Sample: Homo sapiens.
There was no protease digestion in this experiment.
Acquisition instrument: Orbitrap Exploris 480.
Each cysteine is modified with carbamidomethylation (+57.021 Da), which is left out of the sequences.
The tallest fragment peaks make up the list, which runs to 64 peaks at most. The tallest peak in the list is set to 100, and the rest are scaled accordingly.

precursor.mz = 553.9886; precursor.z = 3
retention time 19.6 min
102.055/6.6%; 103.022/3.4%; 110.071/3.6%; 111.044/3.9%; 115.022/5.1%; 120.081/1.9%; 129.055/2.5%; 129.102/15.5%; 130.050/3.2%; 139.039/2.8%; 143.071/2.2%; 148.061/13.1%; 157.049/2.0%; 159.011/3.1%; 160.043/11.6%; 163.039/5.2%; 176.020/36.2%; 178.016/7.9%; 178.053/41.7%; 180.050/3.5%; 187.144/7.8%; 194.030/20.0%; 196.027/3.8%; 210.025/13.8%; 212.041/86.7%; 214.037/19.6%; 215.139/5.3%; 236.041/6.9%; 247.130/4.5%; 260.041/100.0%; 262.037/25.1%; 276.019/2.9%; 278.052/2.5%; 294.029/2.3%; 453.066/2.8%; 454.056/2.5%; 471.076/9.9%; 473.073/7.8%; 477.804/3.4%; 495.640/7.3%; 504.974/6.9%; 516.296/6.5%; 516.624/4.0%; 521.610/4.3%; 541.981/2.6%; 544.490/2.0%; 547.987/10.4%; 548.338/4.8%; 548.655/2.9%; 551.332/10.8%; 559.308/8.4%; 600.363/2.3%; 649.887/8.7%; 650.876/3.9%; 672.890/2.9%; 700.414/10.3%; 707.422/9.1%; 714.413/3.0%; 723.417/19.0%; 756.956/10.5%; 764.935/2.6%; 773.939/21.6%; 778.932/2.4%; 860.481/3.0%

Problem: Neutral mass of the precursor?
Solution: From (m/z − 1.00728) × 3 we get 1658.944 Da.

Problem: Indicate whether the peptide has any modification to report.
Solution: No, nothing to report.

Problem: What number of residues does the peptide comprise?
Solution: 14 amino acid residues.

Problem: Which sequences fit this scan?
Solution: ITTKDLKEKKEVVE
ID confidence: 99%

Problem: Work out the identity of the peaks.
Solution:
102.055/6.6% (Imm-E); 103.022/3.4% (unassigned); 110.071/3.6% (unassigned); 111.044/3.9% (unassigned); 115.022/5.1% (unassigned); 120.081/1.9% (unassigned); 129.055/2.5% (unassigned); 129.102/15.5% (unassigned); 130.050/3.2% (y1-H2O); 139.039/2.8% (unassigned); 143.071/2.2% (unassigned); 148.061/13.1% (y1); 157.049/2.0% (unassigned); 159.011/3.1% (unassigned); 160.043/11.6% (unassigned); 163.039/5.2% (unassigned); 176.020/36.2% (unassigned); 178.016/7.9% (unassigned); 178.053/41.7% (unassigned); 180.050/3.5% (unassigned); 187.144/7.8% (a2); 194.030/20.0% (unassigned); 196.027/3.8% (unassigned); 210.025/13.8% (unassigned); 212.041/86.7% (unassigned); 214.037/19.6% (unassigned); 215.139/5.3% (b2); 236.041/6.9% (unassigned); 247.130/4.5% (y2); 260.041/100.0% (unassigned); 262.037/25.1% (unassigned); 276.019/2.9% (unassigned); 278.052/2.5% (unassigned); 294.029/2.3% (unassigned); 453.066/2.8% (unassigned); 454.056/2.5% (unassigned); 471.076/9.9% (unassigned); 473.073/7.8% (unassigned); 477.804/3.4% (unassigned); 495.640/7.3% (unassigned); 504.974/6.9% (unassigned); 516.296/6.5% (y13 3+); 516.624/4.0% (unassigned); 521.610/4.3% (unassigned); 541.981/2.6% (unassigned); 544.490/2.0% (unassigned); 547.987/10.4% (precursor-H2O 3+); 548.338/4.8% (unassigned); 548.655/2.9% (unassigned); 551.332/10.8% (y9 2+); 559.308/8.4% (b5); 600.363/2.3% (unassigned); 649.887/8.7% (unassigned); 650.876/3.9% (unassigned); 672.890/2.9% (y11 2+); 700.414/10.3% (unassigned); 707.422/9.1% (b12 2+); 714.413/3.0% (y6-NH3); 723.417/19.0% (y12 2+); 756.956/10.5% (b13 2+); 764.935/2.6% (y13-H2O 2+); 773.939/21.6% (y13 2+); 778.932/2.4% (unassigned); 860.481/3.0% (y7)